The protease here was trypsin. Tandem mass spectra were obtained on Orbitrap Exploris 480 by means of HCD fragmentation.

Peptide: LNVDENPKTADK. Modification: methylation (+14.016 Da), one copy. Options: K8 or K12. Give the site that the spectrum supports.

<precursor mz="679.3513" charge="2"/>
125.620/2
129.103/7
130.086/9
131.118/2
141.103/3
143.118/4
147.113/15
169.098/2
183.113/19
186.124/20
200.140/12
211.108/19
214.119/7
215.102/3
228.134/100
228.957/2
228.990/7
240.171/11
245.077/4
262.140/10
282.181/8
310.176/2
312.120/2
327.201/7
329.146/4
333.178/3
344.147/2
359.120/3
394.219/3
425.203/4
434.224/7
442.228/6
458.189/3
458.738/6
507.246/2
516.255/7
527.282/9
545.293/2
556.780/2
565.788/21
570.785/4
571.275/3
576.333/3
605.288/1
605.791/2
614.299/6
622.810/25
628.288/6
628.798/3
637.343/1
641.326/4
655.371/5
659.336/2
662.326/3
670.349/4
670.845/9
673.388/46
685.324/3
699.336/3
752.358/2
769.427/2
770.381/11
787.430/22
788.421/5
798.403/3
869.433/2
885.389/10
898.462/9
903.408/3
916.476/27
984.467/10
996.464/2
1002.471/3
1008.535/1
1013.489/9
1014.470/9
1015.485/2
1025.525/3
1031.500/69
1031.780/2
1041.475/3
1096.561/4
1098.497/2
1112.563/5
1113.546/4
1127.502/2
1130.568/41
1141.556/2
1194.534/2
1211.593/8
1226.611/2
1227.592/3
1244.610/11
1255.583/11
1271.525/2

The site is K8: LNVDENPK(me)TADK. A fit to y1 at 147.113, y2 at 262.140 and b11 at 1211.593 is obtained with K8 and not with K12.

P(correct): 90%
Interpreted peaks:
m/z 147.113: y1
m/z 262.140: y2
m/z 333.178: y3
m/z 434.224: y4
m/z 576.333: y5
m/z 673.388: y6
m/z 787.430: y7
m/z 394.219: y7++
m/z 916.476: y8
m/z 458.738: y8++
m/z 1031.500: y9
m/z 516.255: y9++
m/z 1130.568: y10
m/z 565.788: y10++
m/z 1244.610: y11
m/z 622.810: y11++
m/z 228.134: b2
m/z 327.201: b3
m/z 442.228: b4
m/z 571.275: b5
m/z 1025.525: b9
m/z 1096.561: b10
m/z 1211.593: b11
m/z 129.103: y1-H2O
m/z 130.086: y1-NH3
m/z 655.371: y6-H2O
m/z 769.427: y7-H2O
m/z 898.462: y8-H2O
m/z 1013.489: y9-H2O
m/z 1014.470: y9-NH3
m/z 507.246: y9-H2O++
m/z 1112.563: y10-H2O
m/z 1113.546: y10-NH3
m/z 556.780: y10-H2O++
m/z 1226.611: y11-H2O
m/z 1227.592: y11-NH3
m/z 614.299: y11-NH3++
m/z 211.108: b2-NH3
m/z 310.176: b3-NH3
m/z 425.203: b4-NH3
m/z 200.140: a2
m/z 670.349: precursor-H2O++
m/z 186.124: int. NV-CO
m/z 214.119: int. NV
m/z 215.102: int. VD
m/z 240.171: int. PK(me)
m/z 245.077: int. DE
m/z 329.146: int. NVD
m/z 344.147: int. VDE
m/z 359.120: int. DEN
m/z 458.189: int. NVDE
m/z 527.282: int. PK(me)TAD